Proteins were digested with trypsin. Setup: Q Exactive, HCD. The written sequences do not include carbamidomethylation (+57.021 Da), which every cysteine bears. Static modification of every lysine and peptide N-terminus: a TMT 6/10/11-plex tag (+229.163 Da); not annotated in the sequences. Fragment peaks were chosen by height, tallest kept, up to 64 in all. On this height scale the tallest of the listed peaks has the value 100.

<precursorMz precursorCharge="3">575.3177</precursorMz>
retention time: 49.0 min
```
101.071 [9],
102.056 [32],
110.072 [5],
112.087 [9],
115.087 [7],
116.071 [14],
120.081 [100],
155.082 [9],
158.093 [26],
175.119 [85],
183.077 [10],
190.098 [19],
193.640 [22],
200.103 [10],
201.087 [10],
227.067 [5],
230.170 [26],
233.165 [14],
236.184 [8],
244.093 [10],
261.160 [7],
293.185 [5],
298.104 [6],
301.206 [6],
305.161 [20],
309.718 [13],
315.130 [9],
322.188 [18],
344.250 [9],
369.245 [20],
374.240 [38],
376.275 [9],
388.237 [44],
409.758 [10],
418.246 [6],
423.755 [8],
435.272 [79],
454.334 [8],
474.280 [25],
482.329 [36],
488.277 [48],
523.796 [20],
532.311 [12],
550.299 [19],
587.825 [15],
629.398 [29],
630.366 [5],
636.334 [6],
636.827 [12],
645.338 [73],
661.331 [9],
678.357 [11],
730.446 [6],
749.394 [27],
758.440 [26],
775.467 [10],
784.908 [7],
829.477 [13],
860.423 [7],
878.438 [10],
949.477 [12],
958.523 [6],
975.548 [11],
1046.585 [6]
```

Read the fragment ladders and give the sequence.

Since the precursor at m/z 575.3177 has charge 3+, its neutral mass is 1722.931 Da.

y ladder, read from the C-terminal end, beginning with water plus a proton (19.018):
y1 175.119: +156.101 = R
y2 322.188: +147.069 = F
y3 435.272: +113.084 = L/I
y4 550.299: +115.027 = D
y5 678.357: +128.058 = Q
y6 749.394: +71.037 = A
y7 878.438: +129.044 = E
y8 949.477: +71.039 = A
Delta (MH+ - last y): 774.46 = an unassigned stretch

Stepping through the b ions from the N-terminus, beginning from a proton (1.007):
b(n) 775.467: +774.460 = an unassigned stretch
b(n) 975.548: +200.081 = possibly A + E
b(n) 1046.585: +71.037 = A

Sequence with mass gaps: [gap 774.460]AEAQDLFR. L is written for L/I.

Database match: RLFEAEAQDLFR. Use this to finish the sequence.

(tmt)-RLFE accounts for the 774.460 gap (calc. 774.459).
Calculated mass 1722.926 Da; observed 1722.931 Da.

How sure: near certain, 99%
Peak labels: 101.071 (imm Q) | 102.056 (imm E) | 112.087 (imm R-NH3) | 120.081 (imm F) | 158.093 (y(1)-NH3) | 175.119 (y(1)) | 183.077 (EA-H2O internal) | 193.640 (b(1)++) | 200.103 (AQ internal) | 201.087 (EA internal) | 230.170 (intact tag) | 233.165 (LF-CO internal) | 244.093 (QD internal) | 261.160 (LF internal) | 305.161 (y(2)-NH3) | 315.130 (AQD internal) | 322.188 (y(2)) | 388.237 (b(4)++) | 418.246 (y(3)-NH3) | 423.755 (b(5)++) | 435.272 (y(3)) | 482.329 (b(2)-NH3) | 488.277 (b(6)++) | 523.796 (b(7)++) | 550.299 (y(4)) | 587.825 (b(8)++) | 629.398 (b(3)-NH3) | 636.334 (b(9)-H2O++) | 636.827 (b(9)-NH3++) | 645.338 (b(9)++) | 661.331 (y(5)-NH3) | 678.357 (y(5)) | 749.394 (y(6)) | 758.440 (b(4)-NH3) | 775.467 (b(4)) | 829.477 (b(5)-NH3) | 860.423 (y(7)-H2O) | 878.438 (y(7)) | 949.477 (y(8)) | 958.523 (b(6)-NH3) | 975.548 (b(6)) | 1046.585 (b(7))